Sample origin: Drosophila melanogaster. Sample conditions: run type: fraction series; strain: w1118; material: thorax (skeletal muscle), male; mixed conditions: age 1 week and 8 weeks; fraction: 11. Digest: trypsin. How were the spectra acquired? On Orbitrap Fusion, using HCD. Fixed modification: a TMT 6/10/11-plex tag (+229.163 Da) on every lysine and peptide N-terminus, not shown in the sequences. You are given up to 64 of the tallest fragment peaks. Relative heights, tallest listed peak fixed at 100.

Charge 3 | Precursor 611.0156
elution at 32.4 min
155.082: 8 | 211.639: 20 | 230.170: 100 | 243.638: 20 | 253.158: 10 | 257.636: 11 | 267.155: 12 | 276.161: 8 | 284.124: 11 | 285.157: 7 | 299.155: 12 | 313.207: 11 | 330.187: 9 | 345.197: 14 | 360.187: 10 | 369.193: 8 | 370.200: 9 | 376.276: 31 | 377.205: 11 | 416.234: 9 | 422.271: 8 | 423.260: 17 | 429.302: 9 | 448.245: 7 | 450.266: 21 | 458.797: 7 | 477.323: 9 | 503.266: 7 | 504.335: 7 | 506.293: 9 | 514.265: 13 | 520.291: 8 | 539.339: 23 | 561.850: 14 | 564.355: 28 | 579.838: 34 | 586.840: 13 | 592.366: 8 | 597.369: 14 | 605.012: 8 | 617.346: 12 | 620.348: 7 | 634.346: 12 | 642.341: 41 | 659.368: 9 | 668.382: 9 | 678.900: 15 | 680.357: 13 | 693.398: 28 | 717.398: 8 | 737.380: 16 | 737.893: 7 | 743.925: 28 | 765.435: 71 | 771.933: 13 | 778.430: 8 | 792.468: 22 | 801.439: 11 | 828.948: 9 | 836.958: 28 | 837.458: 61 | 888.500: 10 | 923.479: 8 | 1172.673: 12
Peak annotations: y1 +K = 376.276; y2 +T = 477.323; y3 +S = 564.355; y4 +E = 693.398; y5 +V = 792.468; y9 = 1172.673; y9^2 = 586.840; y12^2 +ASR = 743.925; b1 +D = 345.197; b2 +A = 416.234; b3 +S = 503.266; b4 +R = 659.368; b4^2 = 330.187; b8^2 = 520.291; b10^2 +VE = 634.346; b4-NH3 = 642.341; b5-NH3^2 = 370.200; b7-NH3 = 923.479; precursor-H2O^3 = 605.012; tag ion = 230.170
Best match: DASRPPSVVESTK (secure)
Formula: C73[13C]8H137N19[15N]2O26
Monoisotopic mass: 1830.0253 Da
Mass error: -0.2 ppm
Share of listed intensity explained: 38%
Protein's organism: Drosophila melanogaster
Order taken from the database: P5-V8